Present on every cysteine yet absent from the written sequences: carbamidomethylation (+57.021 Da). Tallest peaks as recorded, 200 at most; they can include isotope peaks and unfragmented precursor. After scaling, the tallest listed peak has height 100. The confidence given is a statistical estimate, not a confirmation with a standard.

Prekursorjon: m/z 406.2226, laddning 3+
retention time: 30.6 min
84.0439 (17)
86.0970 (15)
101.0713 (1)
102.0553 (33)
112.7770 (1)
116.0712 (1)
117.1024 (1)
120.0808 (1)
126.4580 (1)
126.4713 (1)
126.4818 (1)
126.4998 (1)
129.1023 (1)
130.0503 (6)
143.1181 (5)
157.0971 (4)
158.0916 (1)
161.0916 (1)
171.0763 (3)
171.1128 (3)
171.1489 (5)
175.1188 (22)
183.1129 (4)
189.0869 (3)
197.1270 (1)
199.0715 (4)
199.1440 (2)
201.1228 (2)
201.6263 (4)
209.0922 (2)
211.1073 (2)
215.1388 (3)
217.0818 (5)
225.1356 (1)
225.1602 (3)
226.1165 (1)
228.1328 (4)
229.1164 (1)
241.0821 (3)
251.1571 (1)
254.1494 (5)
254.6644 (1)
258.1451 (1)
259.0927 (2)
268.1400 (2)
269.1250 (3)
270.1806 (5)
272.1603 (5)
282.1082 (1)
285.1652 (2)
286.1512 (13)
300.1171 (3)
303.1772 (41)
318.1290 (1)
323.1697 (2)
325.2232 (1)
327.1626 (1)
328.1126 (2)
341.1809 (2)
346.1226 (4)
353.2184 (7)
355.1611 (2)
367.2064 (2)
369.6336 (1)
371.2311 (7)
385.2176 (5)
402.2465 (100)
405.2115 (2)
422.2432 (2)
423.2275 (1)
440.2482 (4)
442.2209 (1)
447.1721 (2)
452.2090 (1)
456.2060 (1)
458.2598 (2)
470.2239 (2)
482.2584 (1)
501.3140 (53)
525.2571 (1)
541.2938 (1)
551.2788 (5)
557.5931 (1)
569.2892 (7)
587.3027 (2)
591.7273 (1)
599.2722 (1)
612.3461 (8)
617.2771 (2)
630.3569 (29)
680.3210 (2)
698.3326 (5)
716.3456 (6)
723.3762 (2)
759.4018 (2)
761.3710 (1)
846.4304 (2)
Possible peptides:
* VGLTSEEVVQR (prob. 0.99)
Formula: C51H89N15O19
Precursor error: +0.0 ppm
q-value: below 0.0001
Protein's organism: Sordaria macrospora
Stretches of unproven order: V1-G2
Assignments: 84.0439: imm. E-H2O, 86.0970: imm. L/I, 101.0713: imm. Q, 102.0553: imm. E, 129.1023: a2, 143.1181: int. GL-CO, 157.0971: b2, 158.0916: y1-NH3, 161.0916: int. TS-CO, 171.0763: int. TS-H2O, 171.1128: int. GL, 171.1489: int. VV-CO, 175.1188: y1, 189.0869: int. TS, 197.1270: int. LT-H2O, 199.0715: int. SE-H2O, 199.1440: int. VV, 201.1228: int. EV-CO, 201.6263: y3++, 211.1073: int. EV-H2O, 215.1388: int. LT, 217.0818: int. SE, 228.1328: int. VQ, 229.1164: int. EV, 241.0821: int. EE-H2O, 251.1571: y4++, 254.1494: int. GLT-H2O, 259.0927: int. EE, 270.1806: b3, 272.1603: int. GLT, 285.1652: y2-H2O, 286.1512: y2-NH3, 300.1171: int. TSE-H2O, 303.1772: y2, 318.1290: int. TSE, 328.1126: int. SEE-H2O, 346.1226: int. SEE, 353.2184: b4-H2O, 371.2311: b4, 385.2176: y3-NH3, 402.2465: y3, 440.2482: b5-H2O, 447.1721: int. TSEE, 458.2598: b5, 501.3140: y4, 569.2892: b6-H2O, 587.3027: b6, 612.3461: y5-H2O, 630.3569: y5, 698.3326: b7-H2O, 716.3456: b7, 759.4018: y6, 846.4304: y7

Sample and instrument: The material is from Sordaria macrospora. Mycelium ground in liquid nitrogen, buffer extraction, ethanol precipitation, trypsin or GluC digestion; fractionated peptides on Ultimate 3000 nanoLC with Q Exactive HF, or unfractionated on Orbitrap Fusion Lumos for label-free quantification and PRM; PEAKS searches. The sample: strain: R19027 (wild type); genotype: wild type; genome: PRJNA391581; material: mycelium; time: 7 days; medium: BMM liquid medium; method: trypsin digestion, pH 8. Peptides were produced with trypsin as the protease.